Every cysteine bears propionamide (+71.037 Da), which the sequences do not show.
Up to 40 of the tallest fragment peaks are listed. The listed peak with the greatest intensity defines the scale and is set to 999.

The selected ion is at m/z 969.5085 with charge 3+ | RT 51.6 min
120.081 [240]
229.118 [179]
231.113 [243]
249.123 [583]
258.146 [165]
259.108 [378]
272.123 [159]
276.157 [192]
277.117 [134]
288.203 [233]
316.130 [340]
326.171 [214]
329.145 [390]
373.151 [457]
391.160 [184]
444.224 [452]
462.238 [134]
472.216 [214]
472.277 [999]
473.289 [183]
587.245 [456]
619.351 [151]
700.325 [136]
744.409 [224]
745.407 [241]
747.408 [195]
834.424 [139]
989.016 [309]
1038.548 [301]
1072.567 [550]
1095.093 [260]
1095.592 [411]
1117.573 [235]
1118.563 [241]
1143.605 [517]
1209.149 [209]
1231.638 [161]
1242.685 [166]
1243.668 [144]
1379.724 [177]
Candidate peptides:
1) EFGGVDILVNNAGIQHVAPLDQFPVEK [very strong, 99%]
Calculated mass: 2905.4974 Da; Precursor error: +2.2 ppm; Backbone bonds with an ion: 14 of 26; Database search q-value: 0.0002; Observed mass: 2905.504 Da
Labelled peaks:
* 120.08 = imm. F
* 229.12 = DI internal
* 249.12 = a2
* 258.15 = y2-H2O
* 259.11 = b2-H2O
* 272.12 = GVD internal
* 276.16 = y2
* 277.12 = b2
* 316.13 = b3-H2O
* 326.17 = PLD internal
* 329.15 = GGVD internal
* 373.15 = b4-H2O
* 391.16 = b4
* 472.22 = b5-H2O
* 472.28 = y4
* 587.25 = b6-H2O
* 619.35 = y5
* 700.33 = b7-H2O
* 745.41 = y13-H2O^2+
* 747.41 = y6
* 989.02 = y18^2+
* 1038.55 = y19^2+
* 1072.57 = y9
* 1095.09 = y20^2+
* 1095.59 = y20^2+ isotope
* 1143.61 = y10
* 1209.15 = y22^2+
* 1242.69 = y11
* 1379.72 = y12

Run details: The proteins were cleaved with trypsin. The instrument in this experiment was Q Exactive.